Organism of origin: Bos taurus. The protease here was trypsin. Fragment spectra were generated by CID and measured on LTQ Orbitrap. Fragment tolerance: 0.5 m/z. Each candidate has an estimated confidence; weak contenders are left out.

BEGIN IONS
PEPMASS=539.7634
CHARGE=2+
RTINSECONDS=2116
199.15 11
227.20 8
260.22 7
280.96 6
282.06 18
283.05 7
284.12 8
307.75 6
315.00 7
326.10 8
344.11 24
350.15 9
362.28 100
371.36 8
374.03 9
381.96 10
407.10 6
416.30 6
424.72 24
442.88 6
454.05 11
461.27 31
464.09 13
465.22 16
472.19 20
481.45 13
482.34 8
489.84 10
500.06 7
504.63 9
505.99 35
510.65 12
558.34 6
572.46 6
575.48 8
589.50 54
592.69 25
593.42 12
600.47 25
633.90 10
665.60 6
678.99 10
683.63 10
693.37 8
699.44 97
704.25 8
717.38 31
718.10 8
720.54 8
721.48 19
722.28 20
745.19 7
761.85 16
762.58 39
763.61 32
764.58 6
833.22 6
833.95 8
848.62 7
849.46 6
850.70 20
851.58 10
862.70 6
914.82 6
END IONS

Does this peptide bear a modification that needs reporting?
No, there is none to report.

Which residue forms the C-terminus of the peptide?
Lysine (K)

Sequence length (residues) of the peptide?
Residues: 9.

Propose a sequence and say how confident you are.
ETMQQVSQK
ID confidence: almost certain, 98%

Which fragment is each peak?
344.11 b3-H2O, 362.28 y3 or b3, 424.72 y7²⁺, 461.27 y4, 472.19 b4-H2O, 572.46 y5-NH3, 589.50 y5, 717.38 y6 or b6, 848.62 y7

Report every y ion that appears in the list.
y4, y5 and y7.

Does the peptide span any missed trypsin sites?
No missed sites.